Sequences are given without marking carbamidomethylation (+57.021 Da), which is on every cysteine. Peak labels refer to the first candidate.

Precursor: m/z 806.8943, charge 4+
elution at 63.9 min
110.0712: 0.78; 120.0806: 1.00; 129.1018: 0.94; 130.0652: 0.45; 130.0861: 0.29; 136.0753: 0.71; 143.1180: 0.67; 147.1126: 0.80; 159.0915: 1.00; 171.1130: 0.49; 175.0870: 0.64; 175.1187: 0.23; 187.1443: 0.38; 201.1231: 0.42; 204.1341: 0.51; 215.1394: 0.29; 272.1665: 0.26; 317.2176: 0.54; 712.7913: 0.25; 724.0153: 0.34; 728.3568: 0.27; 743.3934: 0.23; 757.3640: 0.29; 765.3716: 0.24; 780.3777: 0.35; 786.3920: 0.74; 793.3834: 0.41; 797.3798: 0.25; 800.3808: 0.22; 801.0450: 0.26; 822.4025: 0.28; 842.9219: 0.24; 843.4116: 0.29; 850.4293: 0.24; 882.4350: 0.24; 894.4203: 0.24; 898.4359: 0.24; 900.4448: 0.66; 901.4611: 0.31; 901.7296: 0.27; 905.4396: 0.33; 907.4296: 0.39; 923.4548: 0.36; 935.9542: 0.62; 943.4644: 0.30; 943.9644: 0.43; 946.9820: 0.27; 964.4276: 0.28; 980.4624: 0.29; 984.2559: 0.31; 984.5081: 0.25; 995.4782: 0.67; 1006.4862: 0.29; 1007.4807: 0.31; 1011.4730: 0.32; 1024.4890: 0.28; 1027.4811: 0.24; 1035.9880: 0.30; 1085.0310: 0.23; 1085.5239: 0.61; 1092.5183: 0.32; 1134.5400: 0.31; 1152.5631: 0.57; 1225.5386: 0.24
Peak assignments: y1 +K (147.11); y2 +G (204.13); y3 +I (317.22); y13++ (786.39); y14++ +L (842.92); y15++ +D (900.44); y16++ +A (935.95); b2 +AV (171.11); b8 (822.40); b9 +T (923.45); b10 +T (1024.49); b11 +Q (1152.56); y1-H2O (129.10); y1-NH3 (130.09); y18-NH3++ (1092.52); b9-H2O (905.44); b10-H2O (1006.49); b10-NH3 (1007.48); b11-H2O (1134.54); a2 (143.12); int. TL-CO (187.14); int. VT (201.12); int. TL (215.14); imm. H (110.07); imm. F (120.08); imm. Y (136.08); imm. W (159.09)
Possible identities: {"AVTLHDQGTTQW(ox)ADLSSQFYLREEDIGK": "40%"}
Precursor neutral mass: 3223.548 Da

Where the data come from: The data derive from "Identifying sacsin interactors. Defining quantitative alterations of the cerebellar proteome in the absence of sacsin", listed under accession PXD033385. Organisms in this study: Homo sapiens and Mus musculus. Experimental condition: strain: C57BL/6; material: cerebellum; genotype: wild type; extract: whole tissue lysate (8 M urea); method: Orbitrap Exploris 480. For digestion, trypsin was used. Fragmentation | HCD.